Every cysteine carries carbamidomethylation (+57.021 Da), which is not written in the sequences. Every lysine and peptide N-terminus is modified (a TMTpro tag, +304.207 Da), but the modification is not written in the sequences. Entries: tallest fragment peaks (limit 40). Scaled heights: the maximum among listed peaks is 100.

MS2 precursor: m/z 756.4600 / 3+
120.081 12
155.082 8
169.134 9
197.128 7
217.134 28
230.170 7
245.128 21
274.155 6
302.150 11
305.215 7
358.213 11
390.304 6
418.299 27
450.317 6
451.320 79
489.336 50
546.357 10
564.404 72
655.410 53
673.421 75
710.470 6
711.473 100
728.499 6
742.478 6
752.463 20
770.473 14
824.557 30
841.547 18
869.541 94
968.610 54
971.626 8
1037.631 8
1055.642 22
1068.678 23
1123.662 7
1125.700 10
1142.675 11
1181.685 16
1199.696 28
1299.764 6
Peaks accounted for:
120.08: Imm-F
155.08: internal GP
169.13: internal PV-28
197.13: internal PV
217.13: internal PF-28
245.13: internal PF
302.15: internal GPF
305.22: tag ion
358.21: internal PFL
390.30: a1
418.30: b1
451.32: y1
489.34: b2
564.40: y2
655.41: b4-18
673.42: b4
711.47: y3
742.48: a5
752.46: b5-18
770.47: b5
824.56: y4
841.55: a6
869.54: b6
968.61: b7
971.63: y5
1037.63: b8-18
1055.64: b8
1068.68: y6
1125.70: y7
1142.68: b9
1181.69: b10-18
1199.70: b10
1299.76: y9
Plausible peptides:
1. IAPSPVVSSGPFLFIK - 0.99
PTMs: only the fixed ones; Formula: C97[13C]14H177N19[15N]4O26; Theoretical neutral mass: 2266.3586 Da; Error: -0.2 ppm; Intensity explained: 95%; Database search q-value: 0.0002; Species: Rattus norvegicus; Residues the ladder does not order: P3-S4

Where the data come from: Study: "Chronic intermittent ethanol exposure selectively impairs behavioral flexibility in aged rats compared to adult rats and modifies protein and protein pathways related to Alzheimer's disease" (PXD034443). This sample is of Rattus norvegicus origin. Conditions of this sample: material: hippocampus; time: young adult (8 weeks old at start); tmt mix: ethanol gavage and water gavage rats; fraction: 1. The protease here was trypsin. The instrument in this experiment was Q Exactive HF.